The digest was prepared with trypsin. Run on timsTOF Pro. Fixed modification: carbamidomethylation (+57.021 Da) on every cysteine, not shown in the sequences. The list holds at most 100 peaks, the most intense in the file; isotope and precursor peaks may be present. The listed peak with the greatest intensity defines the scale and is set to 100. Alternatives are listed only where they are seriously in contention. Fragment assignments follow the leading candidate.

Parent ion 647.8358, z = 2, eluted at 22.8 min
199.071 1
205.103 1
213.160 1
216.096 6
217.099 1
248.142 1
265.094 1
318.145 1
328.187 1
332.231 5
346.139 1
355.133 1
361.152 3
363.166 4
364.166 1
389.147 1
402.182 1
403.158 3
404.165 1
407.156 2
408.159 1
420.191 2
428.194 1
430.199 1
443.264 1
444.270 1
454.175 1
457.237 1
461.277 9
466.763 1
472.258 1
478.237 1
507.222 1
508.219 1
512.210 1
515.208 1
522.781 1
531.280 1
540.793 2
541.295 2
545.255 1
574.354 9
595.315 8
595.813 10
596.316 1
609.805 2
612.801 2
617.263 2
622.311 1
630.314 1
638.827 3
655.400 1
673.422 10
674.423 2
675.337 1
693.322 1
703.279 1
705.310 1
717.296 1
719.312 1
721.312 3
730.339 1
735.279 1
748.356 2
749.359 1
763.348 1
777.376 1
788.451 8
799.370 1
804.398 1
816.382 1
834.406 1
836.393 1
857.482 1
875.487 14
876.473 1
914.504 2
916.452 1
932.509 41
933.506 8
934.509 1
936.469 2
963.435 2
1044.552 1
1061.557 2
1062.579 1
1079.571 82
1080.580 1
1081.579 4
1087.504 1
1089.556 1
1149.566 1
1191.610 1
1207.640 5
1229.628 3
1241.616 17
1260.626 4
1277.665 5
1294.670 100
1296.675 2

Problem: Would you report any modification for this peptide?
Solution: No modification to report.

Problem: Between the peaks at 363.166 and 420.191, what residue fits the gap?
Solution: The separation is 57.025, consistent with glycine (G) at residue mass 57.021.

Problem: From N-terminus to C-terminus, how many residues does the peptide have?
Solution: It contains 12 residues.

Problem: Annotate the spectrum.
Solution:
199.071 b(2)-NH3
213.160 internal-VL
216.096 b(2)
217.099 b(2) M+1
328.187 internal-DVL
332.231 y(3)
346.139 b(3)-NH3
363.166 b(3)
364.166 b(3) M+1
402.182 b(4)-H2O
403.158 b(4)-NH3
404.165 b(4)-NH3 M+1
407.156 internal-FGSD
408.159 internal-FGSD M+1
420.191 b(4)
443.264 y(4)-H2O
444.270 y(4)-H2O M+1
461.277 y(4)
466.763 y(9)^2+
507.222 b(5)
531.280 y(10)-H2O^2+
574.354 y(5)
595.315 y(11)-H2O^2+
595.813 y(11)-NH3^2+
596.316 y(11)-NH3^2+ M+1
638.827 p-H2O^2+
673.422 y(6)
674.423 y(6) M+1
693.322 a(7)
721.312 b(7)
788.451 y(7)
816.382 b(8)-H2O
834.406 b(8)
857.482 y(8)-H2O
875.487 y(8)
914.504 y(9)-H2O
932.509 y(9)
933.506 y(9) M+1
934.509 y(9) M+2
963.435 b(9)
1061.557 y(10)-H2O
1079.571 y(10)
1080.580 y(10) M+1
1207.640 y(11)
1294.670 p

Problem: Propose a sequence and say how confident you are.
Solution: SQFGSDVLEGKK
Certainty: very high
Other contenders: none

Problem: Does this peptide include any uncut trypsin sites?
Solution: 1 altogether: after K11.